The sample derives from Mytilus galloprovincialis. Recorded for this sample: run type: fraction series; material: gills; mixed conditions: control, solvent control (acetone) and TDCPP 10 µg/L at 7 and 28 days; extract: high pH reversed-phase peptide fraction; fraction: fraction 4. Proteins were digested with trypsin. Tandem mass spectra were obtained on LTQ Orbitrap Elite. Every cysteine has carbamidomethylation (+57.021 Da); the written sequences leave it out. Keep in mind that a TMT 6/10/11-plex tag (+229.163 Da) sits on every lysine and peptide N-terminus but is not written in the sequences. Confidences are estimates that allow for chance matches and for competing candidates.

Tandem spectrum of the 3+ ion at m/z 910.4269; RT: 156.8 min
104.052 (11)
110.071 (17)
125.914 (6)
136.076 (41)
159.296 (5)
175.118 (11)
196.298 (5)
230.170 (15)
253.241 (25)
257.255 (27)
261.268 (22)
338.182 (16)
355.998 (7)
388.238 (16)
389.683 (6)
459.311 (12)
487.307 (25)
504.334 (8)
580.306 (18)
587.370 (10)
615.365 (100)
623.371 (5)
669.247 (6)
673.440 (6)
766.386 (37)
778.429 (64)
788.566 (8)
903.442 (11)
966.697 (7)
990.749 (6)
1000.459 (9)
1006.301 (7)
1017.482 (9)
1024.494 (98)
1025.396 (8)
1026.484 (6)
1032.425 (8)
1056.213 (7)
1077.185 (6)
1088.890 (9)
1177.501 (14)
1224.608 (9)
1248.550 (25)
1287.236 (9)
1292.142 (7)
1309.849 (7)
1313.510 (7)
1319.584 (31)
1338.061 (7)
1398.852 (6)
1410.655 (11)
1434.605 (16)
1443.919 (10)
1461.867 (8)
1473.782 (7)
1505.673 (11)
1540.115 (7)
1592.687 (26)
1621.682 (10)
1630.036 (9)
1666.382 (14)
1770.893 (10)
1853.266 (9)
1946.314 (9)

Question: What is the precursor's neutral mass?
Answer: 2728.259 Da, obtained as 3 × (m/z − 1.00728).

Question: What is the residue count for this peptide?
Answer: It contains 21 residues.

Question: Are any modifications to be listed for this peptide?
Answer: No, nothing to report.

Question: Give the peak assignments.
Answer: 615.365: b4; 1024.494: b7; 778.429: b5; 136.076: immonium Y; 766.386: y5; 1319.584: y10; 1592.687: y13; 1248.550: y9; 487.307: b3; 580.306: y4; 110.071: immonium H; 388.238: b2; 338.182: y2; 1434.605: y11; 230.170: intact tag; 459.311: a3; 903.442: y6; 104.052: immonium M; 1505.673: y12; 175.118: y1; 1410.655: b11; 587.370: a4; 1000.459: y7-NH3; 1017.482: y7; 1224.608: b9

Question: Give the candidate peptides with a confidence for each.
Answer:
#1 ASVQYMDISADAACNHWLEYR, probability 99%